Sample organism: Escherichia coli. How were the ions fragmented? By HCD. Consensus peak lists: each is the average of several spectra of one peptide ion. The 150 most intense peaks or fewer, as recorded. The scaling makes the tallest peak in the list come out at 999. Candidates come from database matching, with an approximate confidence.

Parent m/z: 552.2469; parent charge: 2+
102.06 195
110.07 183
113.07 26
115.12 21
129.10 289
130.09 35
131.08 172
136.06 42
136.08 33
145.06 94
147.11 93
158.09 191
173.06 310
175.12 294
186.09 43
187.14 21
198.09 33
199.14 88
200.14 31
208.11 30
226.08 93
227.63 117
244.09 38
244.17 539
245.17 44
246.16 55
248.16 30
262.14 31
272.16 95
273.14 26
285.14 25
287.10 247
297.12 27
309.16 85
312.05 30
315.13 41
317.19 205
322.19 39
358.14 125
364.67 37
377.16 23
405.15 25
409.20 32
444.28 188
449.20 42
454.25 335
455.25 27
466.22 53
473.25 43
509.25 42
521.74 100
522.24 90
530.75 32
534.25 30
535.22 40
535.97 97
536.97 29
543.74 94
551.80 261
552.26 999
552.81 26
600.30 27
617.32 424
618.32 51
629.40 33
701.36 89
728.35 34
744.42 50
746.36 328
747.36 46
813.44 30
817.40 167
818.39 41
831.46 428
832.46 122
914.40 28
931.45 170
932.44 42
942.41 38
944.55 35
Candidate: [Carbamyl]-ENAEYHAAR
Confidence: very strong
Also possible: -
PTMs: carbamylation on the N-terminus; Elemental formula: C45H66N16O17; Calculated mass: 1102.4792 Da; Matched intensity: 43%; Species: Escherichia coli
Peak assignments:
- 617.32: y5
- 454.25: y4
- 746.36: y6
- 173.06: b1
- 175.12: y1
- 287.10: b2
- 317.19: y3
- 102.06: E immonium
- 158.09: y1-NH3
- 110.07: H immonium
- 817.40: y7
- 358.14: b3
- 227.63: y4++
- 145.06: a1
- 309.16: y5++
- 246.16: y2
- 466.22: y8++
- 618.32: y5 M+1
- 747.36: y6 M+1
- 186.09: internal-NA
- 818.39: y7 M+1
- 315.13: internal-NAE
- 364.67: y6-H2O++
- 728.35: y6-H2O
- 136.08: Y immonium
- 409.20: y7++
- 914.40: y8-NH3
- 455.25: y4 M+1
- 297.12: internal-NAE-H2O